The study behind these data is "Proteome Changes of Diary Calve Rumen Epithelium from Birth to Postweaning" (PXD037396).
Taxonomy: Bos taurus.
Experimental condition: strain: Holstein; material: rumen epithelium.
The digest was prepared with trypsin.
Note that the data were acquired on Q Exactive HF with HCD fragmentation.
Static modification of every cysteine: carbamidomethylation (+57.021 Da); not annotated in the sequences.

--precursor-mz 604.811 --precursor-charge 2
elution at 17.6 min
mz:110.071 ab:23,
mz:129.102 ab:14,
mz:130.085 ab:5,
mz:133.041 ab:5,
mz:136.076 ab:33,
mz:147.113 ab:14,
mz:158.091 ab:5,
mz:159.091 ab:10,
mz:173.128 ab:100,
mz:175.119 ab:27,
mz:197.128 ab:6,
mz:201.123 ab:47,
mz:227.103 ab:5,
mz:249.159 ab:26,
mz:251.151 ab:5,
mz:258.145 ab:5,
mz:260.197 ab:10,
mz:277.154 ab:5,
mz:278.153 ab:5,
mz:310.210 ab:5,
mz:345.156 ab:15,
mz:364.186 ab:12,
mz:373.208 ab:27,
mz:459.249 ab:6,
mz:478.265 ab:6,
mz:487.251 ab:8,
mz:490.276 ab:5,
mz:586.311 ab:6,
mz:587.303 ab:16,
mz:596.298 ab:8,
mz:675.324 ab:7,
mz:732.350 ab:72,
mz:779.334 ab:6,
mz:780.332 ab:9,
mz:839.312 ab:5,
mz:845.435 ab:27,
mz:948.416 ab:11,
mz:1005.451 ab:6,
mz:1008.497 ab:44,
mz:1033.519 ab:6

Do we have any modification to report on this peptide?
No, none to report.

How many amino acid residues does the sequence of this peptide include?
Residues: 11.

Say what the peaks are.
- y1 +K, 147.113
- y3 +PE, 373.208
- y4 +N, 487.251
- y6 +ST, 675.324
- y7 +G, 732.350
- y8 +I, 845.435
- y9 +Y, 1008.497
- b2 +TV, 201.123
- b3 +Y, 364.186
- y1-H2O, 129.102
- y1-NH3, 130.085
- y2-H2O, 258.145
- a2, 173.128
- precursor-NH3++, 596.298
- internal-PE, 227.103
- internal-YI-CO, 249.159
- internal-YI, 277.154
- imm. Y, 136.076

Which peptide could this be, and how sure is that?
TVYIGSTNPEK, 99%

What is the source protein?
Odorant-binding protein (P07435), residues 19 to 29; the same sequence is also encoded elsewhere (other genes: 1).

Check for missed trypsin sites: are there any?
There are none.